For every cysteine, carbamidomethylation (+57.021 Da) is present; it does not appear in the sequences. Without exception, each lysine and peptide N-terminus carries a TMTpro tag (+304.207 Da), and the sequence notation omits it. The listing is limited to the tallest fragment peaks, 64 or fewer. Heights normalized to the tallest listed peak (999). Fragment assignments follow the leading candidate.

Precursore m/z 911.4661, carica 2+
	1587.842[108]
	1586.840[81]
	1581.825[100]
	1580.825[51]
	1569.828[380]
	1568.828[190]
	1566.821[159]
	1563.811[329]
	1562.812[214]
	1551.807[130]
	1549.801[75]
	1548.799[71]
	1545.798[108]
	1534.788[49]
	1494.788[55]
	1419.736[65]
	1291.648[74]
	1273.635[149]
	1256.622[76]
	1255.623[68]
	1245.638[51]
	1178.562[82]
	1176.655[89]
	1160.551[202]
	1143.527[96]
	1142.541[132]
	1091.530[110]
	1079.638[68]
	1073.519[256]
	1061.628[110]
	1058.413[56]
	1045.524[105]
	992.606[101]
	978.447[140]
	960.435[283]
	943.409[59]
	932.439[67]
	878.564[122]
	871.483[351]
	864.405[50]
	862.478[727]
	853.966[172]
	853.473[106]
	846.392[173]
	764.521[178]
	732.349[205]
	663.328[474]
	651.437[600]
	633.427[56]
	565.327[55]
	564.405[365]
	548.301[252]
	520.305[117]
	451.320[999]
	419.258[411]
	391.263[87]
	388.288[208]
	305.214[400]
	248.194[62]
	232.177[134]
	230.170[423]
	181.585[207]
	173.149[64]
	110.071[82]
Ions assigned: y1 +K 451.320 | y2 +L 564.405 | y3 +S 651.437 | y4 +L 764.521 | y5 +N 878.564 | y6 +N 992.606 | b1 +N 419.258 | b2 +E 548.301 | b3 +D 663.328 | b6 +S(ph)NN 1058.413 | y3-18 633.427 | y7-98 1061.628 | y8-98 1176.655 | y8-18 1256.622 | b4-98 732.349 | b5-98 846.392 | b6-98 960.435 | b7-98 1073.519 | b8-98 1160.551 | b9-98 1273.635 | a1 391.263 | a2 520.305 | parent-98(2+) 862.478 | tag ion 305.214
Likeliest peptide: NEDS(ph)NNLSLK
ID confidence: 99%
Other candidates: none in contention
Modifications: phosphorylation on S4 | Molecular formula: C61[13C]14H127N16[15N]4O29P | Precursor error: +0.5 ppm | Explained intensity: 56% | Cleavages seen: 9 of 9 | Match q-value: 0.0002 | Species: Plasmodium falciparum | Observed mass: 1820.918 Da

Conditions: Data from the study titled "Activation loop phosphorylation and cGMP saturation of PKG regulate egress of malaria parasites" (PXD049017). organism=Plasmodium falciparum 3D7. Sample conditions: strain: 3D7; material: schizonts; treatment: compound 2 for 2 h then washout for 15 min; extract: phosphopeptides (SMOAC TiO2 and Fe-NTA), high pH reversed-phase fraction; tmt mix: PKG-GFP control, pkg T695A and pkg T695E lines (rapamycin treated), 3 biological x 2 technical replicates; fraction: 4. Proteolysis: trypsin. Run on Orbitrap Eclipse, fragmented with HCD.